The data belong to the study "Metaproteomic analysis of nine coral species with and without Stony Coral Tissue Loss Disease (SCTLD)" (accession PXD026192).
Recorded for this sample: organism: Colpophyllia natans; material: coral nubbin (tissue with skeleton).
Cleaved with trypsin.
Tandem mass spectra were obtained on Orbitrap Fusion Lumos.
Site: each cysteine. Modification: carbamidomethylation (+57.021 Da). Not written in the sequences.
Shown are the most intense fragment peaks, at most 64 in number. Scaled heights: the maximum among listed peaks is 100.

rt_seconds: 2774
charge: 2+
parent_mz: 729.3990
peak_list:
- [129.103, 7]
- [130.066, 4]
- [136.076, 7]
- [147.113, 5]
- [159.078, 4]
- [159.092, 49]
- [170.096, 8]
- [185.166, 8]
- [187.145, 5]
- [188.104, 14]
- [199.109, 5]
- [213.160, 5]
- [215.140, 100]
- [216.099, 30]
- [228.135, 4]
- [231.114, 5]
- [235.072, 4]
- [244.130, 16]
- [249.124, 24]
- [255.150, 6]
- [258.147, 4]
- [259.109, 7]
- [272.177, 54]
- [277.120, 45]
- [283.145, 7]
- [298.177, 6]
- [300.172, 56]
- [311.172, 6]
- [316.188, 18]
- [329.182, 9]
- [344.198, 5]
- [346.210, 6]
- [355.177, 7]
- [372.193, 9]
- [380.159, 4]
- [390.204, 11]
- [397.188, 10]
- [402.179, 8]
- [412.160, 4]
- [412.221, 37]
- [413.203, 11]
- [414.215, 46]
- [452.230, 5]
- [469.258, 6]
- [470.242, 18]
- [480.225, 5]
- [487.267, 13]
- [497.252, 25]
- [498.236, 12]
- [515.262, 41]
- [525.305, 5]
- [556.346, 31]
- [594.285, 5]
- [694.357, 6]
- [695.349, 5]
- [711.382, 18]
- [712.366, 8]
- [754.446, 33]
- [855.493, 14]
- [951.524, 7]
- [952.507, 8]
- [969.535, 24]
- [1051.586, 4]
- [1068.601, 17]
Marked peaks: 129.103 [y(1)-H2O] | 147.113 [y(1)] | 249.124 [a(2)] | 258.147 [y(2)-NH3] | 259.109 [b(2)-H2O] | 277.120 [b(2)] | 329.182 [y(3)-NH3] | 346.210 [y(3)] | 372.193 [b(3)-H2O] | 390.204 [b(3)] | 412.221 [int. VNTP] | 556.346 [y(5)] | 754.446 [y(7)] | 855.493 [y(8)] | 951.524 [y(9)-H2O] | 952.507 [y(9)-NH3] | 969.535 [y(9)] | 1051.586 [y(10)-NH3] | 1068.601 [y(10)]
Possible sequences: {"EFIVNTPTPLAQK": "90%"}
Modified residues: none | Theoretical neutral mass: 1456.7926 Da | Matched intensity: 31% | Backbone bonds with an ion: 8 of 12 | Observed mass: 1456.783 Da | Specificity: one end was not made by the enzyme | Order not fixed by the main ion series: E1-F2, P7-T8, P9-L10, A11-Q12